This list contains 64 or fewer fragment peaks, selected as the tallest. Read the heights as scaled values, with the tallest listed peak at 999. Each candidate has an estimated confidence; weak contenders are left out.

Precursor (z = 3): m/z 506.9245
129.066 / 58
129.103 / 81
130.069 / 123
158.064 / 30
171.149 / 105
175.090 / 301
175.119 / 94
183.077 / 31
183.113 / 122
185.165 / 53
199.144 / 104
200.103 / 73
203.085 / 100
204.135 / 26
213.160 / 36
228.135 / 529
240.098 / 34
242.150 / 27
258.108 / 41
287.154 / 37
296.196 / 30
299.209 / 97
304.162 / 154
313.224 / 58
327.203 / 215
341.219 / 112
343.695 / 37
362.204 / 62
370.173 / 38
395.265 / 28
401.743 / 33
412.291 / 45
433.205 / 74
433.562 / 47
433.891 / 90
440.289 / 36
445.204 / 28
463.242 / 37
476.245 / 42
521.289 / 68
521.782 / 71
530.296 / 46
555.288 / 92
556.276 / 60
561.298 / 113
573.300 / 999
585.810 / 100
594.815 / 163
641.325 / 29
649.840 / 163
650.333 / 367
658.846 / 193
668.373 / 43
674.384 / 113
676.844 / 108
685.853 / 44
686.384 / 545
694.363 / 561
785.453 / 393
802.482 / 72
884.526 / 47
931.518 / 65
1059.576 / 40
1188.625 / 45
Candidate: MAQEQEKLKEER, probability 99%
PTMs: none
Precursor error: +0.6 ppm
Explained intensity: 46%
Bonds covered: 11 of 11
Order not shown by the fragments: none
Fragment matches: 175.090 a2, 175.119 y1, 200.103 int. AQ, 203.085 b2, 240.098 int. QE-H2O, 258.108 int. QE, 304.162 y2, 401.743 y6++, 433.205 y3, 463.242 y11+++, 521.289 y8-H2O++, 521.782 y8-NH3++, 530.296 y8++, 561.298 y4, 585.810 y9-H2O++, 594.815 y9++, 649.840 y10-H2O++, 650.333 y10-NH3++, 658.846 y10++, 674.384 y5, 685.853 y11-NH3++, 694.363 y11++, 785.453 y6-NH3, 802.482 y6, 931.518 y7, 1059.576 y8, 1188.625 y9

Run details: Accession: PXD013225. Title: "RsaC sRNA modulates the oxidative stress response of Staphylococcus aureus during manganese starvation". Organism(s): Staphylococcus aureus. Proteins were proteolysed with trypsin.